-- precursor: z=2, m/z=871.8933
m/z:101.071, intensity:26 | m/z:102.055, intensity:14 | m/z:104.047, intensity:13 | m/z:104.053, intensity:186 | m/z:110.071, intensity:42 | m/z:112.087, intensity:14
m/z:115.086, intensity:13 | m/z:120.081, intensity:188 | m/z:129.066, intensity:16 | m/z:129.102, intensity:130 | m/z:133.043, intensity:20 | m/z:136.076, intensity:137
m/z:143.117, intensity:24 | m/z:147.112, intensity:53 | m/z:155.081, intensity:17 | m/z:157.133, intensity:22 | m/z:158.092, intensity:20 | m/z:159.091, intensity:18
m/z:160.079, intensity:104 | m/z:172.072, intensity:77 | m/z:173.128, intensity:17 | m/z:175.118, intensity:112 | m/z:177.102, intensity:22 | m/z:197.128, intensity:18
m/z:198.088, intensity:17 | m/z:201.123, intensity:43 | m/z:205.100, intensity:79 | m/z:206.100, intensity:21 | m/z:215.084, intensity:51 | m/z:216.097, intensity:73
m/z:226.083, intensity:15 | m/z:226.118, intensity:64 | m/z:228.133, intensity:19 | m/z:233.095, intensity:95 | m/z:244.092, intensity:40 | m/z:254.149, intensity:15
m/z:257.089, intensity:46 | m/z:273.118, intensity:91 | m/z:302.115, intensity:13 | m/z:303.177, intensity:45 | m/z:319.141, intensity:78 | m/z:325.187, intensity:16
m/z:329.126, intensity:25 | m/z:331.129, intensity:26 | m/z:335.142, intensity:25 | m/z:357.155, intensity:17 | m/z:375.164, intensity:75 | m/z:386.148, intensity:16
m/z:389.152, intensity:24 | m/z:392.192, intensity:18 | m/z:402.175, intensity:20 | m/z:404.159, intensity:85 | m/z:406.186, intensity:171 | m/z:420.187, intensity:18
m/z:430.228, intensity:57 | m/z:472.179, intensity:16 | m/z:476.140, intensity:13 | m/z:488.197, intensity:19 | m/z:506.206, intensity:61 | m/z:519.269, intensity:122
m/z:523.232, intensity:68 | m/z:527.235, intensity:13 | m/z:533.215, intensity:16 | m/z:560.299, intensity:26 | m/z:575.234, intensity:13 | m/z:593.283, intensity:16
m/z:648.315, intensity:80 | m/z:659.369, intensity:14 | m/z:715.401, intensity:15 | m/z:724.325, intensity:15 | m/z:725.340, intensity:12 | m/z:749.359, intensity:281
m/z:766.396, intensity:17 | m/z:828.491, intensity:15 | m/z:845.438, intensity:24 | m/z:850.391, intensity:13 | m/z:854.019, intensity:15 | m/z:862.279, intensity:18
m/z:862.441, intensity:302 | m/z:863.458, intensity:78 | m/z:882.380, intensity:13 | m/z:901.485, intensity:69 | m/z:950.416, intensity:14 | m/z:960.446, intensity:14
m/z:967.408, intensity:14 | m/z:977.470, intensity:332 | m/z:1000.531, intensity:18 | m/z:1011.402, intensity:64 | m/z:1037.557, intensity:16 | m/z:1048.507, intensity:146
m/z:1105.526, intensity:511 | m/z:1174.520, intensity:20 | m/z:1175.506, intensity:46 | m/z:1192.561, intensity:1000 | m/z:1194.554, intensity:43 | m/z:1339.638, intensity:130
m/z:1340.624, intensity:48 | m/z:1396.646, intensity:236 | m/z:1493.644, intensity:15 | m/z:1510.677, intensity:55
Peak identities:
175.118 → y1
303.177 → y2
406.186 → y3
519.269 → y4
648.315 → y5
749.359 → y6
862.441 → y7
977.470 → y8
1048.507 → y9
1105.526 → y10
1192.561 → y11
1339.638 → y12
1396.646 → y13
233.095 → b2
404.159 → b4
158.092 → y1-NH3
960.446 → y8-NH3
215.084 → b2-H2O
329.126 → b3-H2O
386.148 → b4-H2O
533.215 → b5-H2O
205.100 → a2
319.141 → a3
129.066 → GA internal
172.072 → NG internal
198.088 → TN-H2O internal
216.097 → TN internal
244.092 → GAD internal
273.118 → TNG internal
420.187 → TNGF internal
101.071 → Imm-Q
102.055 → Imm-E
104.053 → Imm-M
112.087 → Imm-R-NH3
120.081 → Imm-F
Call: MTNGFSGADLTEICQR (99%)
Intensity explained: 69%
Bond coverage: 14 of 15
Observed mass: 1741.772 Da
Order not shown by the fragments: M1-T2

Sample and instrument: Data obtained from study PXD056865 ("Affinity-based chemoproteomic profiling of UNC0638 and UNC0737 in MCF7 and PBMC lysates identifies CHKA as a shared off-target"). Sample source (organism): Homo sapiens. The digest was prepared with trypsin. Measured on Q Exactive. The peak lists were processed by MaxQuant, which moves fragments of known charge to their 1+ m/z.